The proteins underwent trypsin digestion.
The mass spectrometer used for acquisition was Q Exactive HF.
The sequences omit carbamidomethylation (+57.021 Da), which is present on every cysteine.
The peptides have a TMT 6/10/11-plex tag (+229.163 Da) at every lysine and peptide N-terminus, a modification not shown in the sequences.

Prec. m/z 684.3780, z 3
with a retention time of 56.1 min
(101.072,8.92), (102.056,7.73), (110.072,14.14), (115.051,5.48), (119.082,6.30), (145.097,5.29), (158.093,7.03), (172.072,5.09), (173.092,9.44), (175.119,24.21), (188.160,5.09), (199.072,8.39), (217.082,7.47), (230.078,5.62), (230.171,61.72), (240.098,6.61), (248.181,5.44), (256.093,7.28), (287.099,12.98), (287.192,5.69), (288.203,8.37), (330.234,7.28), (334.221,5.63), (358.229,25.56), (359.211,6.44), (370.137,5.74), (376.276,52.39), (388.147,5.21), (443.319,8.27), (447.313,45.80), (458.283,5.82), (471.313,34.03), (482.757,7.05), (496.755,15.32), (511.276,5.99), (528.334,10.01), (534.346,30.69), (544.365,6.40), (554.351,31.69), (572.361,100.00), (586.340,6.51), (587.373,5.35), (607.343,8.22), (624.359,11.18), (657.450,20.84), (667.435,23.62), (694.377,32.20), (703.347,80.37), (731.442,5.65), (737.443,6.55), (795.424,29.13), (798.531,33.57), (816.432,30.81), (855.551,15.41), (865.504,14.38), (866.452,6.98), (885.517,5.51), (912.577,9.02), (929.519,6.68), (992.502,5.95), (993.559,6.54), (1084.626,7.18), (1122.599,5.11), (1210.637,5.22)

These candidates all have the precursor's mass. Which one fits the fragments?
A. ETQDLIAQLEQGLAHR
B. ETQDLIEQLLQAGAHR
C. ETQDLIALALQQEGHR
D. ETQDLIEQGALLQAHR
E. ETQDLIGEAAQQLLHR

The answer is D. Match counts for b and y ions: 6 for A, 9 for B, 6 for C, 11 for D and 7 for E.

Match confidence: very high
Fragment matches: y1 (175.119); y4 (511.276); y5 (624.359); y6 (737.443); y8 (865.504); y9 (993.559); y10 (1122.599); b1 (359.211); b4 (703.347); b5 (816.432); b6 (929.519); y1-NH3 (158.093); Q immonium (101.072); E immonium (102.056); H immonium (110.072); tag ion (230.171)